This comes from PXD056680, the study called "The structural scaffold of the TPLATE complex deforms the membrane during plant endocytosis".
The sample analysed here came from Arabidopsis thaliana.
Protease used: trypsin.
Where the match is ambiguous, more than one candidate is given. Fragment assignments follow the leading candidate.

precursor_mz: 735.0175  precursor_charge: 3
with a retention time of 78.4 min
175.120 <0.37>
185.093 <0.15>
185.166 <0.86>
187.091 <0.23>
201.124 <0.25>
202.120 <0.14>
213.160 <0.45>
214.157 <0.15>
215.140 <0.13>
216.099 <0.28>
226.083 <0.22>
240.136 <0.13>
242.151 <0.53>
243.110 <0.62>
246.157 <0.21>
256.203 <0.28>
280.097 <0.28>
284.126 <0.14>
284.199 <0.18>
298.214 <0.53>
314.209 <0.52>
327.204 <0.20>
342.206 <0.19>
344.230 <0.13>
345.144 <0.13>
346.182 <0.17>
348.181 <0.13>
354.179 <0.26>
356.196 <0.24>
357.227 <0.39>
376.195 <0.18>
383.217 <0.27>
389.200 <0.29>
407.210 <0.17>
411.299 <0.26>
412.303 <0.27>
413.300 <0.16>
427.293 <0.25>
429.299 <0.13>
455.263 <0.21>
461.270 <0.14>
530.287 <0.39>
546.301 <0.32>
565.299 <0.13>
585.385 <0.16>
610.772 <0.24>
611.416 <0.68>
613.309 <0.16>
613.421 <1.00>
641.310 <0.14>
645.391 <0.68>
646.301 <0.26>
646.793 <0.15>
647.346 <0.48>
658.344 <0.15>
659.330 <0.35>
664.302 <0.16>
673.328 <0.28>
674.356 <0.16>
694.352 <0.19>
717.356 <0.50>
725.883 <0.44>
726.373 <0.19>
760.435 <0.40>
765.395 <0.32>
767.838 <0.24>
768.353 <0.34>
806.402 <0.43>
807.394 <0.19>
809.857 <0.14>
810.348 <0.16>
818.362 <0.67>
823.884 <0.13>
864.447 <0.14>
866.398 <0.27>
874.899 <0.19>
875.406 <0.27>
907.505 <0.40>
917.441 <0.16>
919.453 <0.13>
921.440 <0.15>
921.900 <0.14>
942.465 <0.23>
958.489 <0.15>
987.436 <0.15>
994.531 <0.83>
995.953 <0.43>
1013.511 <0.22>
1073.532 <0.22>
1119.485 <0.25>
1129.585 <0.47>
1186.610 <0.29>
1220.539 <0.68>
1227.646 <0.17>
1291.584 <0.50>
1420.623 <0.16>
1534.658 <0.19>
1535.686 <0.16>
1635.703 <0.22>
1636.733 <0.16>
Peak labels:
* 175.120 = y1
* 185.166 = a2
* 213.160 = b2
* 246.157 = y2
* 327.204 = b3
* 345.144 = TNE internal
* 356.196 = NQL internal
* 383.217 = y3
* 455.263 = b4
* 530.287 = y4
* 610.772 = y10(2+)
* 641.310 = y5-H2O
* 646.301 = y11(2+)
* 659.330 = y5
* 664.302 = y17(3+)
* 767.838 = y13(2+)
* 806.402 = y6
* 809.857 = y14-NH3(2+)
* 818.362 = y14(2+)
* 866.398 = y15-NH3(2+)
* 874.899 = y15(2+)
* 875.406 = y15(2+) iso1
* 917.441 = y7-H2O
* 987.436 = y17-NH3(2+)
* 995.953 = y17(2+)
* 1119.485 = y9
* 1220.539 = y10
* 1291.584 = y11
* 1420.623 = y12
* 1534.658 = y13
* 1635.703 = y14
Putative peptide: IVNQLTNEATN[Ammonia-loss]SEFEFHAR (leaning, 70%)
Precursor neutral mass: 2202.031 Da